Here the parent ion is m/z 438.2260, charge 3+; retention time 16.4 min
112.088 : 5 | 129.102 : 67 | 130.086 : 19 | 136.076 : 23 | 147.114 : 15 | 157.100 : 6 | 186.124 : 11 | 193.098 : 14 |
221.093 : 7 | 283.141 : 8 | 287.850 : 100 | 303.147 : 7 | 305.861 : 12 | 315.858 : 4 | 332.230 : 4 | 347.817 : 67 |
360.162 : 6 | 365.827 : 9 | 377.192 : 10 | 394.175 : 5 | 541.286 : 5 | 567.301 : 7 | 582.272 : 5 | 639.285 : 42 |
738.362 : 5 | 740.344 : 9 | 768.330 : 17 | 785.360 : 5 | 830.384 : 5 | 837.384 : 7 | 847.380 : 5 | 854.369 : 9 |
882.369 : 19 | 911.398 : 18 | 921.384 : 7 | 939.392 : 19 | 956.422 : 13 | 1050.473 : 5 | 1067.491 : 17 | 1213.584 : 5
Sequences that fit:
1. VGYRFDENGKK, probability 99%
Modifications: none
Formula: C58H89N17O18
Matched intensity: 26%
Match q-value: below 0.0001
Measured neutral mass: 1311.656 Da
Interpreted peaks: 147.114 = y1 | 332.230 = y3 | 1213.584 = y10 | 157.100 = b2 | 738.362 = b6 | 130.086 = y1-NH3 | 129.102 = a2 | 377.192 = int GYR | 582.272 = int YRFD | 112.088 = R-NH3 immonium | 136.076 = Y immonium

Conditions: The sample analysed here came from Corynebacterium glutamicum ATCC 13032. Conditions of this sample: strain: ATCC 13032; genotype: wild type; material: cells; medium: glucose minimal medium; time: late exponential phase; treatment: regular iron; dose: 36 µM iron. The peptides result from digestion with trypsin. Source instrument: TripleTOF 6600.